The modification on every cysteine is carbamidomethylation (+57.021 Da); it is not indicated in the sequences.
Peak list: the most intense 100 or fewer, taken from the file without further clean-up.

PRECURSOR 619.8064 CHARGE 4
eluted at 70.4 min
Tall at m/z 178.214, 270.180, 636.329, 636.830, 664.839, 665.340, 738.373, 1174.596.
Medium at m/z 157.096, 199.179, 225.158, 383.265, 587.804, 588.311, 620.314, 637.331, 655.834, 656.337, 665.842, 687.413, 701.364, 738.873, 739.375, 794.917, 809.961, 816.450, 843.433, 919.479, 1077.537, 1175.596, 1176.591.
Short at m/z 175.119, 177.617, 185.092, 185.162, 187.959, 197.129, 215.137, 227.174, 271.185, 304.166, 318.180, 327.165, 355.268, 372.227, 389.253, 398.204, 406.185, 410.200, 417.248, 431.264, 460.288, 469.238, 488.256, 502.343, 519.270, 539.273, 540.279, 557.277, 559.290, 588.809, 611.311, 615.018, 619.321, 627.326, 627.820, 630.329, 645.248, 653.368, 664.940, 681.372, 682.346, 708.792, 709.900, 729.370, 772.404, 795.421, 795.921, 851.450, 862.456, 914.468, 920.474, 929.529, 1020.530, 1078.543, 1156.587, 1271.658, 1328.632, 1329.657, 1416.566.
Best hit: GATELTHEDYMEGILEVQAKK[GG]
Match confidence: high, 85%
Other candidates: GATELTHEDYMEGILEVQAK[GG]K - very low, 5%
Calculated mass: 2475.1952 Da; Matched intensity: 9%; Order not fixed by the main ion series: G1-A2, T3-I14, V17-Q18, K20-K21
Marked peaks (first sequence): 372.227 y2-NH3, 389.253 y2, 460.288 y3, 687.413 y5, 708.792 b13-H2O(2+), 816.450 y6, 929.529 y7, 1174.596 y19(2+), 1416.566 b13-H2O

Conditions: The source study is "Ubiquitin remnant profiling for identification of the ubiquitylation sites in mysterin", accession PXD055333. The specimen is from Homo sapiens. Conditions of this sample: strain: HEK293T; material: cells; genotype: mysterin RZ finger mutant (H4509A) overexpression; extract: K-ε-GG ubiquitin remnant peptide enrichment. Enzyme used for proteolysis: trypsin. MS/MS on Orbitrap Fusion Lumos, fragmentation by HCD.